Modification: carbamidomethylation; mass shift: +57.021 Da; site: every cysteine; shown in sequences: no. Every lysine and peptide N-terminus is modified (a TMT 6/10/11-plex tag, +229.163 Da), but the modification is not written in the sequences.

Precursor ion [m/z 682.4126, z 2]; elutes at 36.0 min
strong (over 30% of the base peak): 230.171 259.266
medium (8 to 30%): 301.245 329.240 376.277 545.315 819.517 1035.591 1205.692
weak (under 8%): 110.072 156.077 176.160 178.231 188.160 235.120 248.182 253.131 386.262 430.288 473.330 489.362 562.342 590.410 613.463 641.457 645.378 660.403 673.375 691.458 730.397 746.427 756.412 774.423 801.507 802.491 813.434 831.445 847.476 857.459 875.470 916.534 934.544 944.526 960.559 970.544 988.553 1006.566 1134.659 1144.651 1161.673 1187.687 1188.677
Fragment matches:
376.277 y1
489.362 y2
590.410 y3
691.458 y4
819.517 y5
934.544 y6
1035.591 y7
329.240 b1
430.288 b2
545.315 b3
673.375 b4
774.423 b5
875.470 b6
988.553 b7
801.507 y5-18
802.491 y5-17
916.534 y6-18
756.412 b5-18
857.459 b6-18
970.544 b7-18
301.245 a1
645.378 a4
746.427 a5
847.476 a6
960.559 a7
230.171 whole tag
Matches:
- VTN(deam)QTTLK (0.99)
Mods: deamidation on N3
Chemical formula: C54[13C]8H108N12[15N]2O19
Calculated mass: 1362.8124 Da
Error: -1.3 ppm
Explained intensity: 51%
Backbone bonds with an ion: 7 of 7
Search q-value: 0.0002
Source protein: UPF0111 protein YkaA (ykaA, O34454)
Protein positions: 32-39
Species: Bacillus subtilis

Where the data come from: Sample organism: Bacillus subtilis PY79. Protein cleavage by trypsin. The instrument used was Orbitrap Fusion.